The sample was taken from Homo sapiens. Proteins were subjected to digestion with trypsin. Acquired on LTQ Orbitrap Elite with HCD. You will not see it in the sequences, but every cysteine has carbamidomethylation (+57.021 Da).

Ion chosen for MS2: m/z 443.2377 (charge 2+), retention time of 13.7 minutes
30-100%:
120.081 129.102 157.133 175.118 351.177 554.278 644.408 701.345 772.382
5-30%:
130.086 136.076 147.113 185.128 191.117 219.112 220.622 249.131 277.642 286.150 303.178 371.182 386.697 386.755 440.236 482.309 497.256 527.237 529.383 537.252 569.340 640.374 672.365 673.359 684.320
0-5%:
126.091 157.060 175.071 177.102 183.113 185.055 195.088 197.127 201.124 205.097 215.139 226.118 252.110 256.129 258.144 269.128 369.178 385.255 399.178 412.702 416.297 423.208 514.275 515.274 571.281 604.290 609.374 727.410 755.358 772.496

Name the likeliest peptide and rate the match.
IAFGGHQR
Posterior probability: 0.99

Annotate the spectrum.
  120.081 immonium F
  157.133 a2
  175.118 y1
  177.102 internal-FG-28
  185.128 b2
  191.117 internal-AF-28
  195.088 internal-GH
  205.097 internal-FG
  219.112 internal-AF
  249.131 y4^2
  252.110 internal-GGH
  269.128 y5-17^2
  277.642 y5^2
  286.150 y2-17
  303.178 y2
  351.177 y6^2
  386.697 y7^2
  399.178 internal-FGGH
  423.208 y3-17
  440.236 y3
  497.256 y4
  537.252 y5-17
  554.278 y5
  684.320 y6-17
  701.345 y6
  755.358 y7-17
  772.382 y7

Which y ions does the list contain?
y1, y2, y3, y4, y5, y6 and y7.

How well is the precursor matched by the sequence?
Theoretical m/z 443.2381; mass error -0.9 ppm.

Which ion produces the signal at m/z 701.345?
m/z 701.345 represents y6, namely the last 6 residues (FGGHQR), charge 1+.